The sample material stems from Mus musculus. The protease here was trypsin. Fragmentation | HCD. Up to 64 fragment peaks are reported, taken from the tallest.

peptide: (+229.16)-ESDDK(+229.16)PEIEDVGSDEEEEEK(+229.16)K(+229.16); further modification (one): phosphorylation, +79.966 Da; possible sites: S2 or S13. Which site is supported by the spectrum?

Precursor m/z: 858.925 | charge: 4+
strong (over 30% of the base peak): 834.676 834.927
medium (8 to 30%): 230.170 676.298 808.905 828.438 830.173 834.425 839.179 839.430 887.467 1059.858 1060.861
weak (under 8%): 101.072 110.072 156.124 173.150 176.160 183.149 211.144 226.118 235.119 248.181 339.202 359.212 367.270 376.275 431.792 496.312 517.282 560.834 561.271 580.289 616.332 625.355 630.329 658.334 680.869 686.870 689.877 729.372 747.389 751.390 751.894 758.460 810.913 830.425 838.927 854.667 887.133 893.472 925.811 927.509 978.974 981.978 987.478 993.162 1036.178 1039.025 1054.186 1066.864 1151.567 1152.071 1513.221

What is seen for b7²⁺ at 630.329, b4 at 676.298 and b10²⁺ at 808.905 fits S13 and does not fit S2. Assigned site S13: (+229.16)-ESDDK(+229.16)PEIEDVGS(+79.97)DEEEEEK(+229.16)K(+229.16).

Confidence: very high
Interpreted peaks: 230.170 intact tag; 359.212 b1; 367.270 y2²⁺; 376.275 y1; 431.792 y3²⁺; 496.312 y4²⁺; 517.282 b5²⁺; 560.834 y5²⁺; 561.271 b3; 625.355 y6²⁺; 630.329 b7²⁺; 676.298 b4; 680.869 y7-H2O²⁺; 686.870 b8²⁺; 689.877 y7²⁺; 747.389 y8²⁺; 751.390 b9²⁺; 751.894 b9²⁺ isotope; 808.905 b10²⁺; 834.425 p-H3PO4⁴⁺; 854.667 p-NH3⁴⁺; 978.974 b14-H3PO4²⁺; 981.978 y13-H3PO4²⁺; 1151.567 y16-H3PO4²⁺; 1152.071 y16-H3PO4²⁺ isotope